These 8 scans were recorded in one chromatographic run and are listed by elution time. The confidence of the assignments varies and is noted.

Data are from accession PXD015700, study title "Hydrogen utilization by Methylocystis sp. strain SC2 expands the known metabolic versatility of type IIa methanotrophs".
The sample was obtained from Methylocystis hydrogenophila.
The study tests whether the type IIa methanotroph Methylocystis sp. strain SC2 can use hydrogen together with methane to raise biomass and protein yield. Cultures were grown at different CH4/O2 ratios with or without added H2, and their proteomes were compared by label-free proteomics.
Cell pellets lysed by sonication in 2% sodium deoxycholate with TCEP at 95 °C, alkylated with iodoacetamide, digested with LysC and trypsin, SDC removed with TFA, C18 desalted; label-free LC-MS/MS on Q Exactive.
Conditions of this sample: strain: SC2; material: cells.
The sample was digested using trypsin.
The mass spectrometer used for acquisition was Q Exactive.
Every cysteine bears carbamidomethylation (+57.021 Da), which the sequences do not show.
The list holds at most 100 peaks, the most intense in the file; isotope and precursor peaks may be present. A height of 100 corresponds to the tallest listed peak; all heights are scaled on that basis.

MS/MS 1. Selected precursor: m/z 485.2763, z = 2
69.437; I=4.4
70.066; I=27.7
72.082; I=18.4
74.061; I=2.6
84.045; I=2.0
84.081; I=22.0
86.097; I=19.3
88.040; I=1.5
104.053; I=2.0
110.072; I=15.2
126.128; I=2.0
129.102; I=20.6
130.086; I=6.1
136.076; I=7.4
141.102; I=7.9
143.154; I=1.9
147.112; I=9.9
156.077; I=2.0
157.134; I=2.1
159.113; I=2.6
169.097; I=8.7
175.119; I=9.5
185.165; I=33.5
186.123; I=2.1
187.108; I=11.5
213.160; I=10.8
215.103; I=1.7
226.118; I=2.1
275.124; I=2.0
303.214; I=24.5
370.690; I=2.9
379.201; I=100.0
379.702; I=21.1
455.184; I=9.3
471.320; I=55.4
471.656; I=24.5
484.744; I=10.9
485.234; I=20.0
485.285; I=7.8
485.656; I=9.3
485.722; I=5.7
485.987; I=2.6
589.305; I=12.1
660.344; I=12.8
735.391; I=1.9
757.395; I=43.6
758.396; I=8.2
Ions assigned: {"70.066": "imm P", "72.082": "imm V", "84.081": "imm K-NH3", "86.097": "imm L/I", "88.040": "imm D", "141.102": "int PA-CO", "169.097": "int PA", "175.119": "y1", "185.165": "a2", "213.160": "b2", "226.118": "int PAG", "303.214": "y2", "370.690": "y7-NH3++", "379.201": "y7++", "379.702": "y7++ isotope", "589.305": "y5", "660.344": "y6", "757.395": "y7", "758.396": "y7 isotope"}
Shortlist:
1. VIPAGNDKR: moderate, 80%

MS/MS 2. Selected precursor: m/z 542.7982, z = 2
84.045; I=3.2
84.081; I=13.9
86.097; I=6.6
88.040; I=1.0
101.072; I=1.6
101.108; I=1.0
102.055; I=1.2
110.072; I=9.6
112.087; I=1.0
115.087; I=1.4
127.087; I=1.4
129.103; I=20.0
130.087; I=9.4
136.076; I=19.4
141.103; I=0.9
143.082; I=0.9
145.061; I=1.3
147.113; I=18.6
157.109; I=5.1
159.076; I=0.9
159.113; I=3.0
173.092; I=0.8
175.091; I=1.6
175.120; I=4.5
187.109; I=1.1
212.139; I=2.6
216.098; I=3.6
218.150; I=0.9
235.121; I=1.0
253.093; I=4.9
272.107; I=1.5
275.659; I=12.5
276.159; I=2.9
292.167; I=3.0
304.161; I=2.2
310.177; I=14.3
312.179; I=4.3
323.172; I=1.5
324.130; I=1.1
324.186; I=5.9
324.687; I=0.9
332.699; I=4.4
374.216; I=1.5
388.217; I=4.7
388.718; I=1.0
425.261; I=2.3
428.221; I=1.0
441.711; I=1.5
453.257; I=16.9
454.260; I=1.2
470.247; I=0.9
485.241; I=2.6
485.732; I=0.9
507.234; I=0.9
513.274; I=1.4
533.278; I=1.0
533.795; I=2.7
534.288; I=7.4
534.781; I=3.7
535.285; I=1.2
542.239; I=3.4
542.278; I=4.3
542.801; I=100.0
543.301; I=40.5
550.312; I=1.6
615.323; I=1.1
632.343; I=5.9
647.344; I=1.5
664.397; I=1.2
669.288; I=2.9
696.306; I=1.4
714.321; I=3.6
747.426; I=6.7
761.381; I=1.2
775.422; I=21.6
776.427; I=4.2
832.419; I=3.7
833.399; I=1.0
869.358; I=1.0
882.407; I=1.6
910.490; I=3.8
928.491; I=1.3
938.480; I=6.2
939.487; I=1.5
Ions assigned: {"84.045": "imm Q-NH3", "84.081": "imm K-NH3", "101.072": "imm Q", "101.108": "imm K", "112.087": "imm R-NH3", "129.103": "y1-H2O", "130.087": "y1-NH3", "136.076": "imm Y", "147.113": "y1", "275.659": "b6++", "276.159": "b6++ isotope", "292.167": "y2-H2O", "310.177": "y2", "323.172": "int PPQ", "324.186": "b7++", "324.687": "b7++ isotope", "388.217": "b8++", "388.718": "b8++ isotope", "425.261": "a5", "453.257": "b5", "454.260": "b5 isotope", "533.278": "b6-NH3", "533.795": "parent-H2O++", "534.288": "parent-NH3++", "542.801": "parent++", "543.301": "parent++ isotope", "550.312": "b6", "632.343": "y5", "747.426": "a8", "775.422": "b8", "776.427": "b8 isotope", "910.490": "a9", "928.491": "y9", "938.480": "b9", "939.487": "b9 isotope"}
Shortlist:
1. RPAGAPPQYK: high, 85%
Precursor mass error: -0.6 ppm | Matched intensity: 76% | Backbone bonds with an ion: 6 of 9 | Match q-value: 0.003

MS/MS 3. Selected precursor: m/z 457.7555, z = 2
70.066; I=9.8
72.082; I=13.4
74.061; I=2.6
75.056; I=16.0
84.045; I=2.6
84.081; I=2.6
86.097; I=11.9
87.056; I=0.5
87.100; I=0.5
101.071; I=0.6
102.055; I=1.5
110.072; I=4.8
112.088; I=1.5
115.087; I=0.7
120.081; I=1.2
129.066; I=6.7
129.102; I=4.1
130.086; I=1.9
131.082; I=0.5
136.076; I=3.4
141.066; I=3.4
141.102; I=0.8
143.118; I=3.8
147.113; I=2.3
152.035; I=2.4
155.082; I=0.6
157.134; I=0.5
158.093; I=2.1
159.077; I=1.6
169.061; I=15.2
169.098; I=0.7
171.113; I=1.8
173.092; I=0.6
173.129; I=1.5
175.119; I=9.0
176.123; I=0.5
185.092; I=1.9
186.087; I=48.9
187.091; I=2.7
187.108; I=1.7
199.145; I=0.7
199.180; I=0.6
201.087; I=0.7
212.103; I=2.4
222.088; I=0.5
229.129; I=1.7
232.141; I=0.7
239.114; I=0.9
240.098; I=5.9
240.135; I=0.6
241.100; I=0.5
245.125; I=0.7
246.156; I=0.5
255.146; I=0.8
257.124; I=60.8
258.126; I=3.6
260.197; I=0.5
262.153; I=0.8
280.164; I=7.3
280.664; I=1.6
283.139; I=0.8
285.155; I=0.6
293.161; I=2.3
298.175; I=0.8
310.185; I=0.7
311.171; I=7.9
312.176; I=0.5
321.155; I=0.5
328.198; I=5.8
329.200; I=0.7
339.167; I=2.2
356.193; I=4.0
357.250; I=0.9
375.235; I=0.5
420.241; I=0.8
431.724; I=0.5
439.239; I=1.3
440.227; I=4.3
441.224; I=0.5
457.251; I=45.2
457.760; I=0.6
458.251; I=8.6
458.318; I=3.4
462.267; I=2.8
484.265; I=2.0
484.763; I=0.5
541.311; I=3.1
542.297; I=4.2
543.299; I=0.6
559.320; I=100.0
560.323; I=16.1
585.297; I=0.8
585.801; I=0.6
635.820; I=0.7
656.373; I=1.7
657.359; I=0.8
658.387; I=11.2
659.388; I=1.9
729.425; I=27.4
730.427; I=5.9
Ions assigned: {"86.097": "imm L/I", "87.056": "a1", "87.100": "imm L/I isotope", "112.088": "imm R-NH3", "158.093": "a2", "169.061": "b2-NH3", "175.119": "y1", "176.123": "y1 isotope", "186.087": "b2", "187.091": "b2 isotope", "229.129": "a3", "239.114": "b3-H2O", "240.098": "b3-NH3", "241.100": "b3-NH3 isotope", "257.124": "b3", "258.126": "b3 isotope", "658.387": "y6", "659.388": "y6 isotope", "729.425": "y7", "730.427": "y7 isotope"}
Shortlist:
1. NAALDAALR: very low, 35%

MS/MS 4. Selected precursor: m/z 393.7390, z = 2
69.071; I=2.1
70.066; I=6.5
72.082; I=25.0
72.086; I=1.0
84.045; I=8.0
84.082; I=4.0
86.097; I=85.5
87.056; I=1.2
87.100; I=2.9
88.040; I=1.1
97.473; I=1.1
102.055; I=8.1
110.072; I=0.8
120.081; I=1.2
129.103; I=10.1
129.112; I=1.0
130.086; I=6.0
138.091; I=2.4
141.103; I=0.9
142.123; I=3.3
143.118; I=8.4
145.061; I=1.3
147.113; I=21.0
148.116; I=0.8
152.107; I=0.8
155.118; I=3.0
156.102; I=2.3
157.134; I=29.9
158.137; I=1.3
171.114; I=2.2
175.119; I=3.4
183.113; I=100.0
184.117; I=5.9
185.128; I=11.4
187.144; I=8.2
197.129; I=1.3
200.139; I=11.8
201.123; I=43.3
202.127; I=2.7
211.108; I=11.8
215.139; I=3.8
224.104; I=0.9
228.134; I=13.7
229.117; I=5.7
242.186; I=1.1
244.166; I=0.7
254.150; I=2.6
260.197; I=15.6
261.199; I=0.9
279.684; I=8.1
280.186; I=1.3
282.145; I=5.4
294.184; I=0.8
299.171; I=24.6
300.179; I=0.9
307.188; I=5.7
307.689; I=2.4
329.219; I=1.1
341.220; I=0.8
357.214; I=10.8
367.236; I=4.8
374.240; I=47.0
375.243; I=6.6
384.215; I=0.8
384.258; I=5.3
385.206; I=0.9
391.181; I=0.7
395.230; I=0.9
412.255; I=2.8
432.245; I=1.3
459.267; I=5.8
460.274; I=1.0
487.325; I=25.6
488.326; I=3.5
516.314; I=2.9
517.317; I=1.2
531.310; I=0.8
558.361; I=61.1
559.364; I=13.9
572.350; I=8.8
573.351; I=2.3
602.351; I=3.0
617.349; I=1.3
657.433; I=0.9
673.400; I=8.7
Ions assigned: {"72.082": "imm V", "84.045": "imm E-H2O", "84.082": "imm K-NH3", "86.097": "imm L/I", "87.056": "imm N", "87.100": "imm L/I isotope", "102.055": "a1", "129.103": "y1-H2O", "130.086": "y1-NH3", "143.118": "int VA-CO", "147.113": "y1", "148.116": "y1 isotope", "157.134": "int AI-CO", "158.137": "int AI-CO isotope", "171.114": "int VA", "185.128": "int AI", "200.139": "int IN-CO", "201.123": "a2", "202.127": "a2 isotope", "211.108": "b2-H2O", "228.134": "int IN", "229.117": "b2", "242.186": "y2-H2O", "244.166": "y4++", "260.197": "y2", "261.199": "y2 isotope", "279.684": "y5++", "280.186": "y5++ isotope", "282.145": "b3-H2O", "299.171": "int AIN", "329.219": "y6++", "341.220": "int INI", "357.214": "y3-NH3", "374.240": "y3", "375.243": "y3 isotope", "412.255": "int AINI", "487.325": "y4", "488.326": "y4 isotope", "558.361": "y5", "559.364": "y5 isotope", "657.433": "y6"}
Shortlist:
1. EVAINIK: very high, 98%
Precursor mass error: -1.6 ppm | Matched intensity: 72% | Backbone bonds with an ion: 6 of 6 | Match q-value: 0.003

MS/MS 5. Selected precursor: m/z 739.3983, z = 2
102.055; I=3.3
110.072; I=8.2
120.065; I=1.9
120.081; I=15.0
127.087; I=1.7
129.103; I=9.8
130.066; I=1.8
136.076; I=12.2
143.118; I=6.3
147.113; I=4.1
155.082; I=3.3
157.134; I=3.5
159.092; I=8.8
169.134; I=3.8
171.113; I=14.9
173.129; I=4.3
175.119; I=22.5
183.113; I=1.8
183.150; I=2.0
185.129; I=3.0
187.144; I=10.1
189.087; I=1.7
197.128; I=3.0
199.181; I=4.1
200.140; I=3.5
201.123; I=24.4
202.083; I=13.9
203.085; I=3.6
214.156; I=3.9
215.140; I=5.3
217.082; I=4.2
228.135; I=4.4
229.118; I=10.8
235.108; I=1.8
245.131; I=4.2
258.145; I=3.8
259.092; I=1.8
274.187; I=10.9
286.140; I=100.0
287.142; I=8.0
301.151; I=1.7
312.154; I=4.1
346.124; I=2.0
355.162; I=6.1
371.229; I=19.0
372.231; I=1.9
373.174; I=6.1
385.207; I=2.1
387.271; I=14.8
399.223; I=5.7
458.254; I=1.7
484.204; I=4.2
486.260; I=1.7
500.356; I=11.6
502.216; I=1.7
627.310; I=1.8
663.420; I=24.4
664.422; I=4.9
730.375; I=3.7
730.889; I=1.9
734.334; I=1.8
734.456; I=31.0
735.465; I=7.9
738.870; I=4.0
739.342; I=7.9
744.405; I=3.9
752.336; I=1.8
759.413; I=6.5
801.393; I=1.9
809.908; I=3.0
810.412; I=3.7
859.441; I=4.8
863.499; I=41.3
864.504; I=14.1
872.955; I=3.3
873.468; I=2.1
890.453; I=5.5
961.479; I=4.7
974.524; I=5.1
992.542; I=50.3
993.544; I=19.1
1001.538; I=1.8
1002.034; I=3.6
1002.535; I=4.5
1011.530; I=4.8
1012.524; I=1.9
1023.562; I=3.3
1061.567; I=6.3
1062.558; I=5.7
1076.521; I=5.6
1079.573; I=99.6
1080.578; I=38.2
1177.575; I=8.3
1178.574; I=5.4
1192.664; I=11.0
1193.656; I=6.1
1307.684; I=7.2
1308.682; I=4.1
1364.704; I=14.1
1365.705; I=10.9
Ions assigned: {"143.118": "a2", "171.113": "b2", "175.119": "y1", "258.145": "a3", "286.140": "b3", "287.142": "b3 isotope", "371.229": "a4", "372.231": "a4 isotope", "399.223": "b4", "730.889": "parent-NH3++", "1061.567": "y9-H2O", "1079.573": "y9", "1080.578": "y9 isotope", "1192.664": "y10", "1307.684": "y11", "1308.682": "y11 isotope", "1364.704": "y12", "1365.705": "y12 isotope"}
Shortlist:
1. LGDIASKLMARM(ox)R: very low, 35%

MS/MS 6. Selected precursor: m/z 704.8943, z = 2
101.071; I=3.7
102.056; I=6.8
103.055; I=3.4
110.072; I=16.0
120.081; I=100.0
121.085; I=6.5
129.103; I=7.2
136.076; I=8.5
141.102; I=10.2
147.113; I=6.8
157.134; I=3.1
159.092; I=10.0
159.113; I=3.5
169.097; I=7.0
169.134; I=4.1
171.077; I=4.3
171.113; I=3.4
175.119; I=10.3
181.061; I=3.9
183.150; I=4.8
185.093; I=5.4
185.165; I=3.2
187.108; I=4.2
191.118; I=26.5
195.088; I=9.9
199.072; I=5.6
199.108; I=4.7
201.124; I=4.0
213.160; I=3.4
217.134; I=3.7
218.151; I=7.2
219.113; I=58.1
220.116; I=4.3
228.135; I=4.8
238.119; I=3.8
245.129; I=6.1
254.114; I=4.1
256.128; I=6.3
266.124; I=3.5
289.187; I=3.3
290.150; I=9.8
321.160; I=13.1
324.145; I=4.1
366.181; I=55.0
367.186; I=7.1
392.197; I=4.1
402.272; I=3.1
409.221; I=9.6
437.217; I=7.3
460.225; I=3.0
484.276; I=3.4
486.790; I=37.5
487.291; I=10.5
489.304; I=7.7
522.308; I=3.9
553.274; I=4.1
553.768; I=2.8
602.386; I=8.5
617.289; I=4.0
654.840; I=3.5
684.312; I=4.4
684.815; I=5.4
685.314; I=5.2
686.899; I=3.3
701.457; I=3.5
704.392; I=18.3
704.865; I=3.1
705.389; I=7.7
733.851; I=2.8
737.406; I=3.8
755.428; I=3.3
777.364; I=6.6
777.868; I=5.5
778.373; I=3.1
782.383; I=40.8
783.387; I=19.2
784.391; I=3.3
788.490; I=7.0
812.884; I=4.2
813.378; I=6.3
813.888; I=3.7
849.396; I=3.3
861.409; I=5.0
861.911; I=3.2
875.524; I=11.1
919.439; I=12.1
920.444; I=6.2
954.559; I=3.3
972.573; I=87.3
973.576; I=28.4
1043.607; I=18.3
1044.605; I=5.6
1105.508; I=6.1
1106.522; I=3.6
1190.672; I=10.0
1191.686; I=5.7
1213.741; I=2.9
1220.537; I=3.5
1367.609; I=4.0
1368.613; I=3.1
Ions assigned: -
Shortlist: unidentified

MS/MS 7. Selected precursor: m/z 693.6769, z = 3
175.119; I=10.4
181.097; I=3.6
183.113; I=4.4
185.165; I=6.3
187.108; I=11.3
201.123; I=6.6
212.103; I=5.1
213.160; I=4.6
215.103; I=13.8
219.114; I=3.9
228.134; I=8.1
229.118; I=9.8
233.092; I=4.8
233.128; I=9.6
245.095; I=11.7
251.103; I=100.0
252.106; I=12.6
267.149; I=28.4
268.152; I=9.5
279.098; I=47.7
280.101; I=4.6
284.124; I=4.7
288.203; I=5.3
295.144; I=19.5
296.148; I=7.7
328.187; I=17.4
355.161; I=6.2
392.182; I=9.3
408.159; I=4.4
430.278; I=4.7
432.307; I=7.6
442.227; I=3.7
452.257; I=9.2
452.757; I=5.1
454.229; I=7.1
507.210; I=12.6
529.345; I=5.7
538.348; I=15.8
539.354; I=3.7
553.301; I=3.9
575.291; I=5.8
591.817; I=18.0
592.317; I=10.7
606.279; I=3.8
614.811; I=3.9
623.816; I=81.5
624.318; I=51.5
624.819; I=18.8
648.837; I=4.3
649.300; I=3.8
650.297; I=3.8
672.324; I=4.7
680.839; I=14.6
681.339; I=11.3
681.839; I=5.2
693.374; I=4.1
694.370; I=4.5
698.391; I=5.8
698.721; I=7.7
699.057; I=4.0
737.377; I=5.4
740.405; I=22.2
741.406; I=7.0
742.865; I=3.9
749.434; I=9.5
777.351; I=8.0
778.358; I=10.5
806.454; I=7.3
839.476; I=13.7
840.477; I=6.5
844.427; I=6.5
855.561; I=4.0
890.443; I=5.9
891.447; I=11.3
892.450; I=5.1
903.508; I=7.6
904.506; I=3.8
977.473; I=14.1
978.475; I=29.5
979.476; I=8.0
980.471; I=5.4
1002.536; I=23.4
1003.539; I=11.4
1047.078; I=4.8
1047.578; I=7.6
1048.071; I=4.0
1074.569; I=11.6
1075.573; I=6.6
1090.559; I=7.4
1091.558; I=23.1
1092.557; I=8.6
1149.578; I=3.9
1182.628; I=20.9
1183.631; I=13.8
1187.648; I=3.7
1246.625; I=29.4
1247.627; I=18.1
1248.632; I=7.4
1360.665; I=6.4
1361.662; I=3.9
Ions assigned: -
Shortlist: not identified
Some peaks fit a peptide that may have been co-isolated: FFLSLQDDLMR/2 at m/z 692.85, with y1 175.119, b2 295.144, y5 649.300, y6 777.351, y7 890.443, y8 977.473, y9 1090.559

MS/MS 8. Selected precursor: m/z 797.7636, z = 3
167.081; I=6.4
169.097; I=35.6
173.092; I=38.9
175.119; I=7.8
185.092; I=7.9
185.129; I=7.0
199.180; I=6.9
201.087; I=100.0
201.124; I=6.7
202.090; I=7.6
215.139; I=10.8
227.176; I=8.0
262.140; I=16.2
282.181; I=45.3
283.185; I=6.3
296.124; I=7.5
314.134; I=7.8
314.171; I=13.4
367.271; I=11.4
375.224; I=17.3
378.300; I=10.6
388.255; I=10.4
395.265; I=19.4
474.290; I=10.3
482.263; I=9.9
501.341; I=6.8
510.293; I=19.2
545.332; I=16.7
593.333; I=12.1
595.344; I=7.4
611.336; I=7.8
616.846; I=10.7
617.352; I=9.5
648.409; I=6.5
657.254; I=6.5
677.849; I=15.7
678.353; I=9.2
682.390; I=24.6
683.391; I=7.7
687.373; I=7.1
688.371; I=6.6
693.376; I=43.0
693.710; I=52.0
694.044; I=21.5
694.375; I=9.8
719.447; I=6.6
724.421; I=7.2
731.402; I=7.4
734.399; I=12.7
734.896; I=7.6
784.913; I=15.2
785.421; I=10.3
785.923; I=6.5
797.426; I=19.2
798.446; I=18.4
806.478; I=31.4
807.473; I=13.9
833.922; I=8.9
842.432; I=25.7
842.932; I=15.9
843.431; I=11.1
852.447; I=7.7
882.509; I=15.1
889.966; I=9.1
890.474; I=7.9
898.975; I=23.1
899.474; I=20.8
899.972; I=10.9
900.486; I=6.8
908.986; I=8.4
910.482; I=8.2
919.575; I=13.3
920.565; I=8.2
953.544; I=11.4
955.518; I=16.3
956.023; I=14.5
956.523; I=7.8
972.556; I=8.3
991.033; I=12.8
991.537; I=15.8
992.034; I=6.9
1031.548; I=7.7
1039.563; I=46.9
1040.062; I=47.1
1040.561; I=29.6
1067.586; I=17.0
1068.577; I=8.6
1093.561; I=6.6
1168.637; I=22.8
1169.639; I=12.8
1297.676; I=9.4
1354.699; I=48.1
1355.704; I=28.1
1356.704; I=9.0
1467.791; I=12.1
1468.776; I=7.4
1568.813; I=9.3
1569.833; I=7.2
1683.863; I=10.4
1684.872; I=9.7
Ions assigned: -
Shortlist: no peptide assigned